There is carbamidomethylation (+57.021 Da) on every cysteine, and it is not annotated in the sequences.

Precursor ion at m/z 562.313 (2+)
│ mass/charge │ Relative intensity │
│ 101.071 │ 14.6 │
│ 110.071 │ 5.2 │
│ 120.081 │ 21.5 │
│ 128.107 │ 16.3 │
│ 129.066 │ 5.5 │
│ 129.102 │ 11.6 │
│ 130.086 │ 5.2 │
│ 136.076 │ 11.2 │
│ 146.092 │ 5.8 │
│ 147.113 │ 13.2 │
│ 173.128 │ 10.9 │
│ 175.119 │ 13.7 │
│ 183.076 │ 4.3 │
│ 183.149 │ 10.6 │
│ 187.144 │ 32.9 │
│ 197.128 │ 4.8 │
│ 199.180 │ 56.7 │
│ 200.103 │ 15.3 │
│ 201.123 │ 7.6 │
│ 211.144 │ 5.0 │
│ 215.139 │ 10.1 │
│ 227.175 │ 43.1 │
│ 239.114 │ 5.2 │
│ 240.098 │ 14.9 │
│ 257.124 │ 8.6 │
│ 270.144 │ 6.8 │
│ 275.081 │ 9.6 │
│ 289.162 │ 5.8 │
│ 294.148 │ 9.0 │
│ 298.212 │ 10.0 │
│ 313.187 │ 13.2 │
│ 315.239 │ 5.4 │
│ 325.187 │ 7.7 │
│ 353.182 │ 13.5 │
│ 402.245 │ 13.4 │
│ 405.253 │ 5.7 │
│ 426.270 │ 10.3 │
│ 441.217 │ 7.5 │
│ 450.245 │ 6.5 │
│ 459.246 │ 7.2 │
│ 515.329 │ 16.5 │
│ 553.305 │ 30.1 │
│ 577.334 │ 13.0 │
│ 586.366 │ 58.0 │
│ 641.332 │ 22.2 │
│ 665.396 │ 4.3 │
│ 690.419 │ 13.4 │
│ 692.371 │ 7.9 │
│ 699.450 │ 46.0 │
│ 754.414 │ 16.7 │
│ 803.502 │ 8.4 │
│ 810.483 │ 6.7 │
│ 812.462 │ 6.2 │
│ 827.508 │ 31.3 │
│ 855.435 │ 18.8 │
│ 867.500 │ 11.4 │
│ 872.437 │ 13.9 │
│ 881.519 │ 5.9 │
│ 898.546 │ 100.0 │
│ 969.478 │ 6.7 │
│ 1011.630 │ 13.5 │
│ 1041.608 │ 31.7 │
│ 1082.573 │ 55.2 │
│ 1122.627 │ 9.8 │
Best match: QQILSLFM[+15.9949]K
Conf.: 99%
Mods: oxidation on M8 | Formula: C51H86N12O14S | Theoretical neutral mass: 1122.6107 Da | Explained intensity: 24% | Backbone bonds with an ion: 6 of 8 | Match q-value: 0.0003 | Order not fixed by the main ion series: S5-L6
Peak labels:
y(1)	147.113
y(2)	294.148
y(3)	441.217
y(5)	641.332
y(6)	754.414
y(7)	867.500
b(2)	257.124
y(1)-H2O	129.102
y(1)-NH3	130.086
y(5)-CH4SO	577.334
y(6)-CH4SO	690.419
y(7)-CH4SO	803.502
b(2)-H2O	239.114
b(2)-NH3	240.098
b(3)-NH3	353.182
b(6)-H2O	665.396
b(7)-H2O	812.462
a(1)	101.071
precursor-H2O++	553.305
imm F	120.081

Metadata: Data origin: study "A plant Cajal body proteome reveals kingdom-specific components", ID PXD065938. Sample organism: Nicotiana benthamiana. The sample: material: leaf nuclear fractions and isolated Cajal bodies; extract: fluorescence-activated sorted nuclei and particles, crosslink reversed; method: label-free, Orbitrap Exploris 480, top20 HCD; pooled peak list. Cleavage enzyme: trypsin. Note that fragments of known charge are reported as if singly charged.